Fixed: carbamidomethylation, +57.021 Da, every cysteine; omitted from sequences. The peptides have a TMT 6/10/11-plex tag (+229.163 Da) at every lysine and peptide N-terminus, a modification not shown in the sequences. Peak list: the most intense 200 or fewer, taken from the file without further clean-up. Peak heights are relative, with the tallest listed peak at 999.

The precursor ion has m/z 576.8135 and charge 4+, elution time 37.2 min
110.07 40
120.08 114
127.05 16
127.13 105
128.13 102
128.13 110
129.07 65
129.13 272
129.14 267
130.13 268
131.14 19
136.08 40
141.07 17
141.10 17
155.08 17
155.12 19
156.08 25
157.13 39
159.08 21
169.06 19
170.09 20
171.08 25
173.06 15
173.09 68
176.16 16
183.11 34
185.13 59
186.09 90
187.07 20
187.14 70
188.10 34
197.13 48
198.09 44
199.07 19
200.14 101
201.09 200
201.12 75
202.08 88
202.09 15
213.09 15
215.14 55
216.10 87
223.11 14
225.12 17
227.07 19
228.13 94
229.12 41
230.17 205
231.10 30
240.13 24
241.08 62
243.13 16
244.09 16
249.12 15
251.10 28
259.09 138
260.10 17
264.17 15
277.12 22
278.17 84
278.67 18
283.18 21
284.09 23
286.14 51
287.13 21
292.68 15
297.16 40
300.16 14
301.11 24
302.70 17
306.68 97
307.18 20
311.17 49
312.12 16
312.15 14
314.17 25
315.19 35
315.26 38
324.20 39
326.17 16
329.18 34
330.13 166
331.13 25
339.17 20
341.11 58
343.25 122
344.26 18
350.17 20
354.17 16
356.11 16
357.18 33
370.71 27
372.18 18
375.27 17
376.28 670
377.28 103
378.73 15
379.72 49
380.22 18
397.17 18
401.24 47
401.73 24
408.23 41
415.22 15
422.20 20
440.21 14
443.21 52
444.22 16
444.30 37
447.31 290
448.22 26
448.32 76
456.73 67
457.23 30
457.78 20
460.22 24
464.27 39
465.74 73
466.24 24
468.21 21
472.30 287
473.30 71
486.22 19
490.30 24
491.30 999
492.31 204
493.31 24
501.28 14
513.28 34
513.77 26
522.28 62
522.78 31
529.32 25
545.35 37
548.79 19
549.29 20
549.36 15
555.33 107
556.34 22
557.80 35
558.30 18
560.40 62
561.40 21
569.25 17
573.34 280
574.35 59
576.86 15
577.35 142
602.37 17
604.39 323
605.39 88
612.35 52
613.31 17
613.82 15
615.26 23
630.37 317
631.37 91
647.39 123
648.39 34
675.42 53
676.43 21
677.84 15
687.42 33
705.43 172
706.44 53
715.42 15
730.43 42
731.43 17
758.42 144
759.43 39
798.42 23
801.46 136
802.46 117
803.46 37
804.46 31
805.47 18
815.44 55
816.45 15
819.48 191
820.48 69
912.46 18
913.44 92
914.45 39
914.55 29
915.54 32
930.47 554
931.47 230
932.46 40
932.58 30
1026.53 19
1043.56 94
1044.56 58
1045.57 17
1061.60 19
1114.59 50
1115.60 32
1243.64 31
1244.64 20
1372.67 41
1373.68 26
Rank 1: IETGQGDLAEEINTLDK
Estimated probability: 0.99
PTMs: only the fixed ones
Mass error: -0.6 ppm
Source protein: Ribonuclease R (rnr, A0A411DS81)
Position in protein: 392-408
Peak assignments: reporter ion (127.13), reporter ion (128.13), reporter ion (128.13), reporter ion (129.13), reporter ion (129.14), reporter ion (130.13), reporter ion (131.14), internal TG-H2O (141.07), internal LA-CO (157.13), internal TG (159.08), internal GD (173.06), internal AE-CO (173.09), internal LA (185.13), internal GQ (186.09), internal TL-CO (187.14), internal NT-CO (188.10), internal TL-H2O (197.13), internal NT-H2O (198.09), internal IN-CO (200.14), internal AE (201.09), internal DL-CO (201.12), internal AE iso1 (202.09), internal ET-H2O (213.09), internal TL (215.14), internal NT (216.10), internal EI-H2O (225.12), internal IN (228.13), internal DL (229.12), intact tag (230.17), internal ET (231.10), internal EE-H2O (241.08), internal EI (243.13), internal EE (259.09), internal EE iso1 (260.10), internal GDL (286.14), internal TGQ (287.13), internal DLA (300.16), internal QGD (301.11), y3²⁺ (302.70), internal INT-H2O (311.17), internal AEE-H2O (312.12), internal LAE (314.17), a1 (315.26), internal INT (329.18), internal AEE (330.13), internal AEE iso1 (331.13), internal EIN-H2O (339.17), b1 (343.25), b1 iso1 (344.26), internal EEI-H2O (354.17), internal EIN (357.18), internal EEI (372.18), y1 (376.28), y1 iso1 (377.28), y5-H2O²⁺ (401.24), internal LAEE (443.21), internal LAEE iso1 (444.22), a2 (444.30), y6-H2O²⁺ (457.78), b2 (472.30), b2 iso1 (473.30), internal EEIN (486.22), y2 (491.30), y2 iso1 (492.31), y2 iso2 (493.31), a3 (545.35), b3-H2O (555.33), b3-H2O iso1 (556.34), b3 (573.34), b3 iso1 (574.35), a4 (602.37), y3 (604.39), y3 iso1 (605.39), b4-H2O (612.35), b4 (630.37), b4 iso1 (631.37), y4-H2O (687.42), y4 (705.43), y4 iso1 (706.44), a5 (730.43), a5 iso1 (731.43), b5 (758.42), b5 iso1 (759.43), b6-NH3 (798.42), y5-H2O (801.46), y5-NH3 (802.46), y5-NH3 iso1 (803.46), y5-NH3 iso2 (804.46), y5-NH3 iso3 (805.47), b6 (815.44), b6 iso1 (816.45), y5 (819.48), y5 iso1 (820.48), b7-H2O (912.46), b7-NH3 (913.44), b7-NH3 iso1 (914.45), y6-H2O (914.55), b7 (930.47), b7 iso1 (931.47), b8-NH3 (1026.53), b8 (1043.56), b8 iso1 (1044.56), b8 iso2 (1045.57), y7 (1061.60), b9 (1114.59), b9 iso1 (1115.60), b10 (1243.64), b10 iso1 (1244.64), b11 (1372.67), b11 iso1 (1373.68)

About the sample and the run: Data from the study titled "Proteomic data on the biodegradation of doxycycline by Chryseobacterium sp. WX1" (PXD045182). Material from Chryseobacterium sp. P567 was analysed. A doxycycline-degrading bacterium, Chryseobacterium sp. WX1, was studied to understand the molecular basis of doxycycline degradation. Cells were grown in triplicate in degradation medium with or without doxycycline (50 mg/L) for 24 h, and proteomes were compared by TMT-labelled quantitative proteomics, with the pooled TMT sample fractionated into 14 runs. The sample: strain: WX1; material: cells; time: 24 h; medium: doxycycline degradation medium. Digest: trypsin. The instrument was Orbitrap Exploris 480, and the fragmentation method was HCD.